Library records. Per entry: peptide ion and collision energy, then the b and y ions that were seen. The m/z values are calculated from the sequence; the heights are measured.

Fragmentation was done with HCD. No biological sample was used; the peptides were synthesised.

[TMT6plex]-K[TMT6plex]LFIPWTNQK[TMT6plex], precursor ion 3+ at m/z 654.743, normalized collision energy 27
376.276	154	y1
424.294	230	b3++
480.836	999	b4++
501.782	538	y6++
618.377	154	y3
622.402	154	b6++
672.926	154	b7++
719.425	154	y4
960.665	230	b4
1002.557	384	y6

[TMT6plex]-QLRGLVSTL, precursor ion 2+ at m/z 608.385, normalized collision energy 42
132.102	452	y1
233.150	999	y2
342.721	452	b4++
358.229	999	b1
399.263	738	b5++
448.798	571	b6++
471.313	547	b2
492.314	619	b7++
542.837	380	b8++
627.414	119	b3
684.435	71	b4
745.457	166	y7
797.519	262	b5
858.541	190	y8
896.588	143	b6
983.620	95	b7

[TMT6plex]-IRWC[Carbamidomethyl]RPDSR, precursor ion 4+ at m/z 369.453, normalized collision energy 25
175.119	150	y1
237.619	210	y4++
250.181	200	b2++
262.151	999	y2
315.670	60	y5++
326.152	30	y7+++
334.527	400	b5+++
343.221	20	b3++
343.254	130	b1
366.878	20	b6+++
377.178	160	y3
378.186	50	y8+++
395.685	340	y6++
405.220	799	b7+++
423.236	180	b4++
434.231	70	b8+++
474.231	340	y4
488.725	300	y7++
499.355	20	b2
501.287	30	b5++

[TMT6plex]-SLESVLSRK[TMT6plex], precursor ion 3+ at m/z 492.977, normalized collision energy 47
266.692	20	y2++
310.208	40	y3++
317.202	539	b1
366.750	30	y4++
376.276	999	y1
416.284	20	y5++
430.286	450	b2
459.800	120	y6++
524.322	50	y7++
551.327	60	b8++
559.329	909	b3
580.864	50	y8++
646.361	889	b4
732.493	40	y4
745.429	210	b5
831.561	20	y5
858.513	40	b6
918.593	50	y6
1047.636	20	y7

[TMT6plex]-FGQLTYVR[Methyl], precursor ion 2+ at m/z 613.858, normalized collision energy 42
189.135	999	y1
288.203	50	y2
377.239	160	b1
434.260	140	b2
552.314	50	y4
562.319	440	b3
665.398	30	y5
675.403	240	b4
776.450	230	b5
850.478	60	y7
939.514	30	b6

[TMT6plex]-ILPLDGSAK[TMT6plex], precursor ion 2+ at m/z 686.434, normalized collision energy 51
343.254	999	b1
376.276	230	y1
447.313	120	y2
456.338	200	b2
534.345	50	y3
553.391	10	b3
591.366	210	y4
706.393	80	y5
781.502	10	b5
819.477	30	y6
916.530	30	y7

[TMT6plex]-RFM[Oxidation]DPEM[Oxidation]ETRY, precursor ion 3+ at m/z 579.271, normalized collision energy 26
398.205	999	b4++
439.230	118	y3
511.252	29	b6++
649.291	118	b8++
941.403	353	y7

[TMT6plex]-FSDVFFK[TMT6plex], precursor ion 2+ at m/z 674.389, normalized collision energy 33
376.276	430	y1
377.239	320	b1
464.271	110	b2
523.344	320	y2
579.298	999	b3
670.413	400	y3
678.366	310	b4
769.481	659	y4
825.434	260	b5
884.508	110	y5
971.540	320	y6
972.503	240	b6